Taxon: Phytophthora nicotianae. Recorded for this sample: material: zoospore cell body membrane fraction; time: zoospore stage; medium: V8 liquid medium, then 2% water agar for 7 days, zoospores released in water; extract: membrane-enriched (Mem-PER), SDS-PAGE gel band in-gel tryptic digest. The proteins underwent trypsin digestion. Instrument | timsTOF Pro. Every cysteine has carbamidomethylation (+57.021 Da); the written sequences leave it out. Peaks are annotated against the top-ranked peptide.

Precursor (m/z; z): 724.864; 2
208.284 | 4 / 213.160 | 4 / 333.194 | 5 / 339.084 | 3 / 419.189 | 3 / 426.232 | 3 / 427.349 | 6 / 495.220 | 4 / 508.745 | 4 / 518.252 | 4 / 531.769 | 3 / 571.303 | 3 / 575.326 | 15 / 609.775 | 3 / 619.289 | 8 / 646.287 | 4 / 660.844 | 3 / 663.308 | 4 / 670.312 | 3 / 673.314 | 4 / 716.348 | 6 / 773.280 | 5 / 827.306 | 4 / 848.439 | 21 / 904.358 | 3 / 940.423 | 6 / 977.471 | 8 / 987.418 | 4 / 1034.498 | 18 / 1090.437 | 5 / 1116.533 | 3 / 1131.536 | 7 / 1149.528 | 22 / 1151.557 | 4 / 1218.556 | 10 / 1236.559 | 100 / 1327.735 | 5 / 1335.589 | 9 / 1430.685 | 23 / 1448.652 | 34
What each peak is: {"y2 +WK": 333.19, "y4 +Q(+0.98)L": 575.33, "y6 +SW": 848.44, "y7 +E": 977.47, "y8 +G": 1034.50, "y9 +D": 1149.53, "y10 +S": 1236.56, "b2 +LV": 213.16, "b10": 1116.53, "y8-18^2": 508.75, "y9-18": 1131.54, "y10-18": 1218.56, "y10-18^2": 609.78, "b7-18": 670.31, "p-17^2": 716.35}
What it could be:
* LVSDGESWQ(+0.98)LWK 95%
Bond coverage: 7 of 11
Order taken from the database: L1-V2, S7-W8, Q9-L10, W11-K12